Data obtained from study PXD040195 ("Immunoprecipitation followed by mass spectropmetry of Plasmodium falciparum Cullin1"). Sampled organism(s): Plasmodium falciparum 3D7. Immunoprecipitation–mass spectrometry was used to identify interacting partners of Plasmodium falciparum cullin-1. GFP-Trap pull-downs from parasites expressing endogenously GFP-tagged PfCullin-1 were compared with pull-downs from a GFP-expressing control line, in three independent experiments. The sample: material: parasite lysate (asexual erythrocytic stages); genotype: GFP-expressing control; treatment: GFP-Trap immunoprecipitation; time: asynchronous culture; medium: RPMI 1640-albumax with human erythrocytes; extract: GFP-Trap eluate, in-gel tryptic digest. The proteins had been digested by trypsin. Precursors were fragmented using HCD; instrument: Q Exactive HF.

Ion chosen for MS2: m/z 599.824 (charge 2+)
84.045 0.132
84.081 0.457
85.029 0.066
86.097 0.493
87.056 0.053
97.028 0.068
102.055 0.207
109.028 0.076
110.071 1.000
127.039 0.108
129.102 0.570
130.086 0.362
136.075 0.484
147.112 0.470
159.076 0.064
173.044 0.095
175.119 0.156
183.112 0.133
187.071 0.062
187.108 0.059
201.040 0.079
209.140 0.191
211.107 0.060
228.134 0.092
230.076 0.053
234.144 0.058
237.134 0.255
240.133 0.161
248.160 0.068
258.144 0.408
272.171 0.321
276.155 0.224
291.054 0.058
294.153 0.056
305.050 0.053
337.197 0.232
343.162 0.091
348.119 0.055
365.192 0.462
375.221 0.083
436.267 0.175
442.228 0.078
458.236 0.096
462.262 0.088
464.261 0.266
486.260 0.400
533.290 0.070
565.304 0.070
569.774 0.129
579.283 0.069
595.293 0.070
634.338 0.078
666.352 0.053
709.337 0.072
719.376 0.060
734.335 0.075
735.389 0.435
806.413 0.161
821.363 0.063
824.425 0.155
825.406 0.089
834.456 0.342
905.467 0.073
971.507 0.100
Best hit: AGVHVTTASVEK
Estimated confidence: 0.99
Other candidates: none in contention
Molecular formula: C51H87N15O18
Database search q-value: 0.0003
Protein match: Protein DJ-1 (PF3D7_0627500, C6KTB1)
Protein positions: 30-41
Order not shown by the fragments: A1-V3
Peak annotations: 84.05 is imm E-H2O; 84.08 is imm K-NH3; 102.06 is imm E; 110.07 is imm H; 129.10 is y1-H2O; 130.09 is y1-NH3; 147.11 is y1; 159.08 is int AS; 187.11 is int SV; 209.14 is int VH-CO; 228.13 is b3; 237.13 is int VH; 258.14 is y2-H2O; 276.16 is y2; 294.15 is int GVH; 337.20 is a4; 365.19 is b4; 375.22 is y3; 436.27 is a5; 462.26 is y4; 464.26 is b5; 486.26 is y9²⁺; 533.29 is y5; 565.30 is b6; 634.34 is y6; 666.35 is b7; 719.38 is b8-H2O; 735.39 is y7; 806.41 is b9-H2O; 824.43 is b9; 834.46 is y8; 971.51 is y9